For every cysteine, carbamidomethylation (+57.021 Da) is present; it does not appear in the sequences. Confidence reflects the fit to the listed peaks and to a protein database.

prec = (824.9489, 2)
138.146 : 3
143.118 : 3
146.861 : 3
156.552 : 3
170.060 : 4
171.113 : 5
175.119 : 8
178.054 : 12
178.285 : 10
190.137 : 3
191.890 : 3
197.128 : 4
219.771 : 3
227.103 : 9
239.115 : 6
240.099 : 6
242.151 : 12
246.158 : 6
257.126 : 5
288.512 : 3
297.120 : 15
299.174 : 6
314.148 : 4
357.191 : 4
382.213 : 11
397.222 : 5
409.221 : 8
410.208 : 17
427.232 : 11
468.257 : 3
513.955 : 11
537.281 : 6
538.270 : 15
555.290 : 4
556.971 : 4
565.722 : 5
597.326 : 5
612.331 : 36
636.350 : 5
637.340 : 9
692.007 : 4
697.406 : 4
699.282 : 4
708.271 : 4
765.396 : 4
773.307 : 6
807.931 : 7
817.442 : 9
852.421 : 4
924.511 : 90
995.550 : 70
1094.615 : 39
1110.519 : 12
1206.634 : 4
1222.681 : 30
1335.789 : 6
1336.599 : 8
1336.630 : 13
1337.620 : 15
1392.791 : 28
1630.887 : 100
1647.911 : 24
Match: QQGLQVAPSKPGPWR
Assignment confidence: near certain, 99%
Formula: C74H117N23O20
Calculated monoisotopic mass: 1647.8845 Da
Precursor error: -0.8 ppm
Matched intensity: 56%
Cleavages seen: 8 of 14
Organism: Mus musculus
Precursor neutral mass: 1647.883 Da
Residues the ladder does not order: P8-K10, P11-W14
Peak identities: 175.119 y1, 612.331 y5, 924.511 y8, 995.550 y9, 1094.615 y10, 1222.681 y11, 1392.791 y13, 257.126 b2, 314.148 b3, 427.232 b4, 555.290 b5, 239.115 b2-H2O, 240.099 b2-NH3, 297.120 b3-NH3, 409.221 b4-H2O, 410.208 b4-NH3, 537.281 b5-H2O, 538.270 b5-NH3, 636.350 b6-H2O, 637.340 b6-NH3, 143.118 GL-CO internal, 171.113 GL internal, 242.151 LQ internal, 299.174 QGL internal

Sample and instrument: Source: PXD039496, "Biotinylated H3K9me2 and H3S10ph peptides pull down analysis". The sample under study is from Mus musculus. Sample conditions: strain: EGFP-SSC cell line; material: spermatogonial stem cell lysate; treatment: H3S10ph peptide bait; time: 48 h differentiation co-culture; extract: biotin-streptavidin peptide pull-down, on-bead digest. Peptides were generated by digestion with trypsin. Spectra from Orbitrap Fusion Lumos. Fragments with a clear isotope pattern were recalculated as singly charged ions.